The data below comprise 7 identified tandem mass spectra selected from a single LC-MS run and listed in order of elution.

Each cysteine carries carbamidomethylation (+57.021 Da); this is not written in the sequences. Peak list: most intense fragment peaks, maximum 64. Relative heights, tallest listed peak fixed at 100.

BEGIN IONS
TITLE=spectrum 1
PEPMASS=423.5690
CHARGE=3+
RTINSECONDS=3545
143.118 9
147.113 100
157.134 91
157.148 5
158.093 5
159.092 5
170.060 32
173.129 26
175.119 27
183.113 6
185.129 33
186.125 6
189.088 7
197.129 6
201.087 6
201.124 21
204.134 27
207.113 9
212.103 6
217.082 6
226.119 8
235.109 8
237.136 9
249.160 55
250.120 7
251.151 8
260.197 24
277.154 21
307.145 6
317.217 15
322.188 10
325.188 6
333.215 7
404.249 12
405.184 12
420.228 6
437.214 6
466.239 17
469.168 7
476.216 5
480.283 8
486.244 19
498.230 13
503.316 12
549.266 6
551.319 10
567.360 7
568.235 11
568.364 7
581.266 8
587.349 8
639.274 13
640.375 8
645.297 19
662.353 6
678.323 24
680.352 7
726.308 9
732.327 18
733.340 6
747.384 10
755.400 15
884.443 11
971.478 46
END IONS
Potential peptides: {"LAISEDHVASVK": "90%"}
Monoisotopic mass: 1267.6772 Da
Share of listed intensity explained: 37%
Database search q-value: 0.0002
Observed mass: 1267.685 Da
Residues whose order the peaks leave open: L1-A2, S10-V11
Peak labels: 147.113 is y1, 157.134 is a2, 971.478 is y9, 185.129 is b2, 486.244 is y9++, 755.400 is y7, 404.249 is y4, 503.316 is y5, 884.443 is y8, 640.375 is y6, 469.168 is internal SEDH, 333.215 is y3

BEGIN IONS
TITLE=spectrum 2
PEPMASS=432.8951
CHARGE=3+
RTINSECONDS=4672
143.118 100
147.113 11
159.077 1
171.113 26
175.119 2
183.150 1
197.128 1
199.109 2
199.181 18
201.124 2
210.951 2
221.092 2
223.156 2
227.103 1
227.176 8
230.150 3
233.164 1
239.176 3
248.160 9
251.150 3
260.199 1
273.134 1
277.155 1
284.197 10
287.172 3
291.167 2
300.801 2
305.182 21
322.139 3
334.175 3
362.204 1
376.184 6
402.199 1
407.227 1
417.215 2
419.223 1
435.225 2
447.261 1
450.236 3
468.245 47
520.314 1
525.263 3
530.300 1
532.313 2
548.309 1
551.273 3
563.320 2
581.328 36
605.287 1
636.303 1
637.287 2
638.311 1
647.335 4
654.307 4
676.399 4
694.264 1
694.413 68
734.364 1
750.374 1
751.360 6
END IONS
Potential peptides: {"HLWNVDLQGSK": "90%"}
Monoisotopic mass: 1295.6622 Da
Share of listed intensity explained: 6%
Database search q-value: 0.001
Observed mass: 1295.663 Da
Residues whose order the peaks leave open: H1-L2, W3-N4, G9-S10
Peak labels: 147.113 is y1, 647.335 is y6, 551.273 is b4, 251.150 is b2, 291.167 is y3, 223.156 is a2, 532.313 is y5, 419.223 is y4, 402.199 is y4-NH3

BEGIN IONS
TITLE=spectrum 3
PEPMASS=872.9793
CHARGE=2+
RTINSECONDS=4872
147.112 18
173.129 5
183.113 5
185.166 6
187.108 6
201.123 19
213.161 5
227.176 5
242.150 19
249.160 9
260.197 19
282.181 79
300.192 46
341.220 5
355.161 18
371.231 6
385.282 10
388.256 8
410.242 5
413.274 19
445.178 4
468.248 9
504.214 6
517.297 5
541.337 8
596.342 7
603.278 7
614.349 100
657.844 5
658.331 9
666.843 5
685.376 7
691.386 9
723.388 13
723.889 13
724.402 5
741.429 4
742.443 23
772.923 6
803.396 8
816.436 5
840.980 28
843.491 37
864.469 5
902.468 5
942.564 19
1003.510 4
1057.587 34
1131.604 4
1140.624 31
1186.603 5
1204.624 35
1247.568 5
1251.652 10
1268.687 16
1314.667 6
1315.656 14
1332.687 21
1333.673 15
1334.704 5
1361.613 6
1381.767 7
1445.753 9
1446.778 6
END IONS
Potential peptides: {"LSVLQM(+15.99)DVTKPEQIK": "99%"}
Monoisotopic mass: 1743.9441 Da
Share of listed intensity explained: 90%
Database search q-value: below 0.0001
Observed mass: 1743.944 Da
Residues whose order the peaks leave open: none
Peak labels: 614.349 is y5, 282.181 is b3-H2O, 300.192 is b3, 843.491 is y7, 1204.624 is y10, 1057.587 is y9, 1140.624 is y10-CH4SO, 840.980 is prec-CH4SO++, 742.443 is y6, 1332.687 is y11, 413.274 is b4, 260.197 is y2, 201.123 is b2, 242.150 is internal LQ, 942.564 is y8, 355.161 is internal PEQ, 147.112 is y1, 1268.687 is y11-CH4SO, 1315.656 is y11-NH3, 723.388 is y12++, 723.889 is y12++ isotope, 385.282 is a4, 691.386 is y12-CH4SO++, 1445.753 is y12, 658.331 is y11-NH3++, 468.248 is internal PEQI, 388.256 is y3, 803.396 is b7, 541.337 is b5, 1381.767 is y12-CH4SO, 596.342 is y5-H2O, 371.231 is y3-NH3, 187.108 is internal SV, 504.214 is internal LQM(+15.99)D, 185.166 is internal VL-CO, 1314.667 is y11-H2O, 772.923 is y13++, 666.843 is y11++, 816.436 is y14++, 173.129 is a2, 213.161 is internal VL, 902.468 is b8, 864.469 is prec-NH3++, 657.844 is y11-H2O++, 341.220 is internal VLQ, 183.113 is b2-H2O, 1186.603 is y10-H2O, 517.297 is y4, 1131.604 is b10, 1003.510 is b9

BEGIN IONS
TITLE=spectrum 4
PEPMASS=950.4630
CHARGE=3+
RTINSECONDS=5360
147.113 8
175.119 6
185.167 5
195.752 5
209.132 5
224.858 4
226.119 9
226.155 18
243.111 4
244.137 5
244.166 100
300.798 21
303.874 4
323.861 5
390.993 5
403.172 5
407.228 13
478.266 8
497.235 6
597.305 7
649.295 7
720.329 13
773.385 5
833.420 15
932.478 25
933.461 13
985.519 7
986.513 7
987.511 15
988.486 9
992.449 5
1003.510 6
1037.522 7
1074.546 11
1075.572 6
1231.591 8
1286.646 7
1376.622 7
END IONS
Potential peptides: {"KDGGQYALVAACAAGGQGHAM(+15.99)IVEAYPK": "90%"}
Monoisotopic mass: 2848.3636 Da
Share of listed intensity explained: 63%
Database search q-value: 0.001
Observed mass: 2848.367 Da
Residues whose order the peaks leave open: K1-Y6, C12-Q17, G18-H19, A20-E24
Peak labels: 244.166 is y2, 932.478 is b9, 226.155 is y2-H2O, 833.420 is b8, 407.228 is y3, 720.329 is b7, 1074.546 is b11, 226.119 is b2-H2O, 478.266 is y4, 147.113 is y1, 1231.591 is y11, 986.513 is b10-NH3, 985.519 is b10-H2O, 649.295 is b6, 1037.522 is y9, 1003.510 is b10

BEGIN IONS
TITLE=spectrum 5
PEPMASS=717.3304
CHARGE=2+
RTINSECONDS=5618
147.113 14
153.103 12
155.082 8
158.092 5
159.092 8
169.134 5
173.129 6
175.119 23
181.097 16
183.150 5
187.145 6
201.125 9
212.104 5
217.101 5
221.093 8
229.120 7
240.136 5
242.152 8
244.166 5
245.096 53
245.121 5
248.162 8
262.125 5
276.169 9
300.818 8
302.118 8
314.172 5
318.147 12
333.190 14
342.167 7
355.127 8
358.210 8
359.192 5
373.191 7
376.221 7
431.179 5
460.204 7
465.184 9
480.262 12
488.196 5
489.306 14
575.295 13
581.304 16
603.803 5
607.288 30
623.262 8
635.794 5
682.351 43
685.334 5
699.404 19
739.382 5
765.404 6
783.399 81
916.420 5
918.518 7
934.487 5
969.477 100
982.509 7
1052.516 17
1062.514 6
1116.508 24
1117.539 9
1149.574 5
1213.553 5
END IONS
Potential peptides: {"YGPM(+15.99)WTTTFGTR": "99%"}
Monoisotopic mass: 1432.6445 Da
Share of listed intensity explained: 65%
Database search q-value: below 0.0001
Observed mass: 1432.646 Da
Residues whose order the peaks leave open: none
Peak labels: 969.477 is y8, 783.399 is y7, 245.096 is internal PM(+15.99), 682.351 is y6, 607.288 is y10++, 1116.508 is y9, 175.119 is y1, 1052.516 is y9-CH4SO, 581.304 is y5, 333.190 is y3, 318.147 is b3, 480.262 is y4, 276.169 is y2, 465.184 is b4, 221.093 is b2, 159.092 is immonium W, 302.118 is internal GPM(+15.99), 155.082 is internal GP, 765.404 is y7-H2O, 1149.574 is y10-CH4SO, 1213.553 is y10, 488.196 is internal GPM(+15.99)W, 635.794 is y11++, 217.101 is internal PM(+15.99)-CO, 685.334 is prec-CH4SO++, 158.092 is y1-NH3, 603.803 is y11-CH4SO++

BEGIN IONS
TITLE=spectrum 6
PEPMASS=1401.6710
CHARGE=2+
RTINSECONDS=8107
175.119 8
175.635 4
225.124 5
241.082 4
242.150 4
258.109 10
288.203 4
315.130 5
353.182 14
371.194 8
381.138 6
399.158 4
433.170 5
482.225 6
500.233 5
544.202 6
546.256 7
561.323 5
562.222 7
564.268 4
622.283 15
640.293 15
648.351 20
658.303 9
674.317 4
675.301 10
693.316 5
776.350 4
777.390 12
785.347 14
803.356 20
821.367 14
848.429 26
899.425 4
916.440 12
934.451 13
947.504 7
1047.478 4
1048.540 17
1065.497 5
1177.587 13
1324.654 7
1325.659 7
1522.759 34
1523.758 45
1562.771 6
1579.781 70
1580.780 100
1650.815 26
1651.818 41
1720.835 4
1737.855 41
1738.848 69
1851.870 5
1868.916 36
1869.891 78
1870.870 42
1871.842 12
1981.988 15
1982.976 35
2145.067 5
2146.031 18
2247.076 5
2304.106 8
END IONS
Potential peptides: {"ELQEGTYIMSAGPTFETVAESCLLR": "99%"}
Monoisotopic mass: 2801.3252 Da
Share of listed intensity explained: 68%
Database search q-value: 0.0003
Observed mass: 2801.327 Da
Residues whose order the peaks leave open: E1-Q3, G5-T6, P13-T14, C22-L23
Peak labels: 1580.780 is y14 isotope, 1579.781 is y14, 1738.848 is y16 isotope, 1523.758 is y13 isotope, 1737.855 is y16, 1651.818 is y15 isotope, 1522.759 is y13, 1650.815 is y15, 848.429 is y7, 803.356 is b7-H2O, 648.351 is y5, 1048.540 is y9, 640.293 is b6-H2O, 1981.988 is y18, 821.367 is b7, 353.182 is b3-H2O, 1177.587 is y10, 934.451 is b8, 916.440 is b8-H2O, 777.390 is y6, 258.109 is internal QE, 658.303 is b6, 175.119 is y1, 371.194 is b3, 947.504 is y8, 1325.659 is y11 isotope, 1324.654 is y11, 1562.771 is y14-NH3, 482.225 is b4-H2O, 1065.497 is b9, 561.323 is y4, 315.130 is internal QEG, 500.233 is b4, 1851.870 is y17-NH3, 225.124 is b2-H2O, 242.150 is internal LQ, 1047.478 is b9-H2O, 1720.835 is y16-NH3, 288.203 is y2

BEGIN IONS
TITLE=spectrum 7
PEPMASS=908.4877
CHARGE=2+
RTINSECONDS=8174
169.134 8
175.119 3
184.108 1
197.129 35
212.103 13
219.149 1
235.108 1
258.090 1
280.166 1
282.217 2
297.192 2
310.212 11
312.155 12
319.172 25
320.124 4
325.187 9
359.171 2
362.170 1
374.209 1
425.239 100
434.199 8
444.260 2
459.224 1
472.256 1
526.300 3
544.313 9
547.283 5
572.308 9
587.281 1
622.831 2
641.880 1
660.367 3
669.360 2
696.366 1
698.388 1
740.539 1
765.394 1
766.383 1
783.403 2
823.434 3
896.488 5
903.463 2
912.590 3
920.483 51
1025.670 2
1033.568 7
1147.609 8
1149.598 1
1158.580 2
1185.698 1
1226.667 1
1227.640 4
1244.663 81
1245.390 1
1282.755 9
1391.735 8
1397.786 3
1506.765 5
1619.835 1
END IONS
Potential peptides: {"GDFVDPCLGDLILILR": "90%"}
Monoisotopic mass: 1814.9601 Da
Share of listed intensity explained: 6%
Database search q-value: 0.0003
Observed mass: 1814.961 Da
Residues whose order the peaks leave open: G1-F3, G9-D10
Peak labels: 1282.755 is y11, 320.124 is b3, 175.119 is y1, 912.590 is y8, 1397.786 is y12, 1025.670 is y9, 740.539 is y6, 641.880 is y11++, 1185.698 is y10

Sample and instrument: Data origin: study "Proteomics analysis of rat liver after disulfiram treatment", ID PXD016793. The sample analysed here came from Rattus norvegicus. Experimental condition: strain: Sprague-Dawley; material: liver; treatment: none (standard diet alone); dose: 0 mg/kg body weight; medium: standard diet; time: 12 weeks. The digesting enzyme was trypsin. Recorded with HCD fragmentation (instrument: Q Exactive).